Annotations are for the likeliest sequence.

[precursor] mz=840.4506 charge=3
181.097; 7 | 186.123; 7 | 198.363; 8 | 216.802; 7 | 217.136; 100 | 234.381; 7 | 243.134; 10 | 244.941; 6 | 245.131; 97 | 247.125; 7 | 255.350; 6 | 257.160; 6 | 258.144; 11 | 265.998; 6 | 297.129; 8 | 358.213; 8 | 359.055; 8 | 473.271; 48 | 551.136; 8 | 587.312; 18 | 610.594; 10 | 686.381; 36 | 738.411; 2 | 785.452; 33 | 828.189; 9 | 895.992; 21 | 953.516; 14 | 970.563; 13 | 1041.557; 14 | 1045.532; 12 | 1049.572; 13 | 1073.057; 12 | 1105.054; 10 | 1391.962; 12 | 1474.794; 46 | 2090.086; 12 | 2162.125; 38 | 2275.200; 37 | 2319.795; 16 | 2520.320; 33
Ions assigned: 473.271 [y4+], 587.312 [y5+], 686.381 [y6+], 785.452 [y7+], 970.563 [y9+], 1474.794 [y13+], 895.992 [y16++], 2162.125 [y19+], 2275.200 [y20+], 245.131 [b2+], 358.213 [b3+], 1045.532 [b9+], 257.160 [y2-H2O+], 258.144 [y2-NH3+], 1073.057 [y19-NH3++], 217.136 [a2+], 186.123 [GK internal], 243.134 [IE internal]
Best candidate: LMIEQNTKSPLFM(ox)GKVVNPTQK - 0.90
Calculated mass: 2518.3288 Da
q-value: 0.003
Neutral mass: 2518.330 Da
Order not shown by the fragments: L1-M2, E4-N6, T7-S9, P10-M13, G14-K15, P19-K22

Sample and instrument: The biological material was derived from Homo sapiens. Enzyme field: none; sample not digested. Instrument: Q Exactive HF.